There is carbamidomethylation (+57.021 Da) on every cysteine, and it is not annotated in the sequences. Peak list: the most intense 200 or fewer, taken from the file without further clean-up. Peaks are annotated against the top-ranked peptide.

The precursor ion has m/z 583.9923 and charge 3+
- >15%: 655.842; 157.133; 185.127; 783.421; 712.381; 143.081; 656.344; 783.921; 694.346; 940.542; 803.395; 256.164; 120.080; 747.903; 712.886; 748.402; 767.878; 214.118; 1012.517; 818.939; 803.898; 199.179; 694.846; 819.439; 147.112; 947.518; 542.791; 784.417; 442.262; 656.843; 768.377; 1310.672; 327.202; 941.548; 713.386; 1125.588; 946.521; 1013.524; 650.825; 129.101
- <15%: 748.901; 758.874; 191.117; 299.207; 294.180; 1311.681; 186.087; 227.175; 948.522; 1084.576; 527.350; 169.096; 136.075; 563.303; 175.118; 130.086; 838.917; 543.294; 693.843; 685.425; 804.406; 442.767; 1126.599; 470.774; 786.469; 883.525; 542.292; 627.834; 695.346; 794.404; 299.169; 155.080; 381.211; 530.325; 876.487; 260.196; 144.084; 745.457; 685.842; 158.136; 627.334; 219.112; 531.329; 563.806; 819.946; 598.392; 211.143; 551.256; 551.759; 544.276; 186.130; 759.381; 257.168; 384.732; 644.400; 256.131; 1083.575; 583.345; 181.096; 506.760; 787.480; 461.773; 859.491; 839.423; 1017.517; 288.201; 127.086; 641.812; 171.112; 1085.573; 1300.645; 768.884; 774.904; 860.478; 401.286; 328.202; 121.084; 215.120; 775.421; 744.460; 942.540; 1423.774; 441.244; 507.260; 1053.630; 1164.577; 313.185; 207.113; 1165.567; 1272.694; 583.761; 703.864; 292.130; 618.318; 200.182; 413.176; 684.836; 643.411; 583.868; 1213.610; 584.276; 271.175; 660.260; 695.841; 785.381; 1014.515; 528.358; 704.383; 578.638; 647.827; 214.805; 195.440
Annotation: 120.080 immonium F | 121.084 immonium F M+1 | 129.101 y1-H2O | 130.086 y1-NH3 | 136.075 immonium Y | 143.081 AA internal | 144.084 AA internal M+1 | 147.112 y1 | 157.133 a2 | 158.136 a2 M+1 | 169.096 PA internal | 171.112 IG internal | 185.127 b2 | 186.087 GQ internal | 186.130 b2 M+1 | 214.118 AAA internal | 215.120 AAA internal M+1 | 256.164 b3 | 257.168 b3 M+1 | 294.180 y2 | 299.169 IGQ internal | 299.207 a4 | 313.185 AAIG internal | 327.202 b4 | 328.202 b4 M+1 | 381.211 y3 | 506.760 y9²⁺ | 507.260 y9²⁺ M+1 | 544.276 y4 | 563.303 y10²⁺ | 563.806 y10²⁺ M+1 | 618.318 y11-H2O²⁺ | 627.334 y11²⁺ | 627.834 y11²⁺ M+1 | 655.842 y12²⁺ | 656.344 y12²⁺ M+1 | 656.843 y12²⁺ M+2 | 694.346 y6-H2O | 695.346 y6-H2O M+1 | 703.864 y13-NH3²⁺ | 712.381 y13²⁺ | 712.886 y13²⁺ M+1 | 713.386 y13²⁺ M+2 | 747.903 y14²⁺ | 748.402 y14²⁺ M+1 | 748.901 y14²⁺ M+2 | 774.904 y15-NH3²⁺ | 783.421 y15²⁺ | 783.921 y15²⁺ M+1 | 784.417 y15²⁺ M+2 | 818.939 y16²⁺ | 819.439 y16²⁺ M+1 | 819.946 y16²⁺ M+2 | 1012.517 y9 | 1013.524 y9 M+1 | 1125.588 y10 | 1126.599 y10 M+1 | 1310.672 y12 | 1311.681 y12 M+1 | 1423.774 y13
Match: LAAAIGQIGSRPAYSFK, probability 99%
Precursor error: -1.3 ppm
Intensity explained: 63%
Cleavages seen: 12 of 16
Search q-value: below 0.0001
Source protein: Transcription factor unc-37 (unc-37, O02482)
Protein positions: 271-287
Species: Caenorhabditis elegans
Measured neutral mass: 1748.955 Da

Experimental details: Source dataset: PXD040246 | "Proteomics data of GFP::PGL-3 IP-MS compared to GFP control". Species of origin: Caenorhabditis elegans. Experimental condition: material: embryos; treatment: heat stress (26 °C); extract: GFP-Trap immunoprecipitation. The digestion used trypsin. Spectra from Orbitrap Exploris 480, fragmentation method HCD.